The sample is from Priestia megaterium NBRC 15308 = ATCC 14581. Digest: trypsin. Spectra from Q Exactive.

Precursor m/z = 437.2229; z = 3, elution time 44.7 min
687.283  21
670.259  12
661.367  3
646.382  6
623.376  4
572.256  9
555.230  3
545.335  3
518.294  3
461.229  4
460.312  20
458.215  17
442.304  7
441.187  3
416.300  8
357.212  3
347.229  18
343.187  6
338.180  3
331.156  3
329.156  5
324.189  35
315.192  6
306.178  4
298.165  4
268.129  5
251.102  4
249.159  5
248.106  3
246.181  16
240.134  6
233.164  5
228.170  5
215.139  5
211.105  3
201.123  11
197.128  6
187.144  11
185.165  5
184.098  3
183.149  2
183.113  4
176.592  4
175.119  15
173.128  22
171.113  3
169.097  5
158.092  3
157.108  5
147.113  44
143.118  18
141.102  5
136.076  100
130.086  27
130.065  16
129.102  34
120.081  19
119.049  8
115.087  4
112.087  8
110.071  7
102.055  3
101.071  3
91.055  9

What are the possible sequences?
RWDNDYLTVK
Estimated confidence: confident

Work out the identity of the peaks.
112.087 immonium R-17, 129.102 y1-18, 130.086 y1-17, 136.076 immonium Y, 147.113 y1, 173.128 int(TV-28), 183.113 int(TV-18), 187.144 int(LT-28), 197.128 int(LT-18), 201.123 int(TV), 215.139 int(LT), 228.170 y2-18, 246.181 y2, 315.192 a2, 343.187 b2, 347.229 y3, 441.187 b3-17, 442.304 y4-18, 458.215 b3, 460.312 y4, 555.230 b4-17, 572.256 b4, 623.376 y5, 670.259 b5-17, 687.283 b5

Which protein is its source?
Oxidoreductase (BG04_5160, A0A0B6APE4), residues 124 to 133.

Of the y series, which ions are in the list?
y1, y2, y3, y4 and y5.

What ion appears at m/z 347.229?
m/z 347.229 = y3; the last 3 residues (TVK), charge 1+.